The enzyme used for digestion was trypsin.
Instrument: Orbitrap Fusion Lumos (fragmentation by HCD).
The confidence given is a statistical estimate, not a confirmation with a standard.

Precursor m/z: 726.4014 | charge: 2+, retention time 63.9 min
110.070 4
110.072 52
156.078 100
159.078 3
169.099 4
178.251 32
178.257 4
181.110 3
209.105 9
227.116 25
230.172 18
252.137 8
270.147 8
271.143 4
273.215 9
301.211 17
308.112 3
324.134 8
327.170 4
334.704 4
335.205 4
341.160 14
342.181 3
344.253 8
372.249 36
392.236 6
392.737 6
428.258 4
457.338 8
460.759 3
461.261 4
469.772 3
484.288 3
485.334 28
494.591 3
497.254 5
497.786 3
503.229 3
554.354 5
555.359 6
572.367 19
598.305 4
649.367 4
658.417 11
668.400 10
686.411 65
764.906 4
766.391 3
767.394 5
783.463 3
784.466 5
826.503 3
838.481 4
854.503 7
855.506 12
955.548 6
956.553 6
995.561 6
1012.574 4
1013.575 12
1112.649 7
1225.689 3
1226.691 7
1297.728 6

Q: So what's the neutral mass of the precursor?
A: Take the m/z, subtract 1.00728, multiply what remains by 2, and you get 1450.788 Da.

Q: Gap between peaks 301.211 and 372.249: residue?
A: The step is 71.038; alanine (A) has residue mass 71.037 and matches it.

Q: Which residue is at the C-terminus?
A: The residue is histidine (H).

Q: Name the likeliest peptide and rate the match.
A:
1. [TMT6plex]-AAISNPATGVNAH: 0.99

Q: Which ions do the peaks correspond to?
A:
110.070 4 n/a
110.072 52 imm. H
156.078 100 y1+
159.078 3 internal TG
169.099 4 internal PA
178.251 32 n/a
178.257 4 n/a
181.110 3 n/a
209.105 9 y2-H2O+
227.116 25 y2+
230.172 18 whole tag
252.137 8 internal PAT-H2O
270.147 8 internal PAT
271.143 4 internal GVN
273.215 9 a1+
301.211 17 b1+
308.112 3 n/a
324.134 8 y3-NH3+
327.170 4 internal PATG
334.704 4 n/a
335.205 4 n/a
341.160 14 y3+
342.181 3 internal GVNA
344.253 8 a2+
372.249 36 b2+
392.236 6 n/a
392.737 6 n/a
428.258 4 n/a
457.338 8 a3+
460.759 3 n/a
461.261 4 n/a
469.772 3 n/a
484.288 3 n/a
485.334 28 b3+
494.591 3 n/a
497.254 5 y5+
497.786 3 n/a
503.229 3 n/a
554.354 5 b4-H2O+
555.359 6 n/a
572.367 19 b4+
598.305 4 y6+
649.367 4 n/a
658.417 11 a5+
668.400 10 b5-H2O+
686.411 65 b5+
764.906 4 n/a
766.391 3 y8+
767.394 5 n/a
783.463 3 b6+
784.466 5 n/a
826.503 3 a7+
838.481 4 n/a
854.503 7 b7+
855.506 12 n/a
955.548 6 b8+
956.553 6 b8+ isotope
995.561 6 n/a
1012.574 4 b9+
1013.575 12 n/a
1112.649 7 n/a
1225.689 3 b11+
1226.691 7 n/a
1297.728 6 n/a

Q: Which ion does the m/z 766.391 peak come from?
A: m/z 766.391 is assigned as y8+, that is, the last 8 residues (PATGVNAH), charge 1+.

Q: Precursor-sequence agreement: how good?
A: Referenced to the computed m/z of 726.3938, the error is +10.4 ppm.

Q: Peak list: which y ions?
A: y1, y2, y3, y5, y6 and y8.

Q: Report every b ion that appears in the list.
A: b1, b2, b3, b4, b5, b6, b7, b8, b9 and b11.